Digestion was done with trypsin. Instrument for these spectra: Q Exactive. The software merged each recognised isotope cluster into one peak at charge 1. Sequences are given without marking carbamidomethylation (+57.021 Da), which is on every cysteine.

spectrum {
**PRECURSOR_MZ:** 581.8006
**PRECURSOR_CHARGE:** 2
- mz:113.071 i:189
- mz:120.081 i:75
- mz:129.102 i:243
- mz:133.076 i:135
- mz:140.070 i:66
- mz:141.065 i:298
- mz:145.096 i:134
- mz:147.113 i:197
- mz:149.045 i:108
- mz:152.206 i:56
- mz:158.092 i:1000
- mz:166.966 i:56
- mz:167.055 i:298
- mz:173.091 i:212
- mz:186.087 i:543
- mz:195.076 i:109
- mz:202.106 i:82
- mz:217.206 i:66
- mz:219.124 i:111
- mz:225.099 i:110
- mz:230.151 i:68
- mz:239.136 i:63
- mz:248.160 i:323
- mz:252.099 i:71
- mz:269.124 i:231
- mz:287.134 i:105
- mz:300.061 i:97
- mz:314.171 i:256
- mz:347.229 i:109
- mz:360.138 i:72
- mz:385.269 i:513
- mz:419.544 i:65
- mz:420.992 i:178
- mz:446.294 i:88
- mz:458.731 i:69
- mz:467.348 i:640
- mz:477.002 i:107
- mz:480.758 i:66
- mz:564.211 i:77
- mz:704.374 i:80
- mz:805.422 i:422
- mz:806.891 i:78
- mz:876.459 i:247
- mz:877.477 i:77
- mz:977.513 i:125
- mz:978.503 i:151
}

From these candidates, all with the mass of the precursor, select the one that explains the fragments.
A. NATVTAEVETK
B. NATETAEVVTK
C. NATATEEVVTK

C, which is NATATEEVVTK.

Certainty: 0.99
Fragment matches: 129.10: y1-H2O, 145.10: internal AT-CO, 147.11: y1, 158.09: a2, 173.09: internal AT, 186.09: b2, 230.15: y2-H2O, 248.16: y2, 269.12: b3-H2O, 287.13: b3, 347.23: y3, 360.14: internal TEE, 446.29: y4, 704.37: y6, 805.42: y7, 876.46: y8, 977.51: y9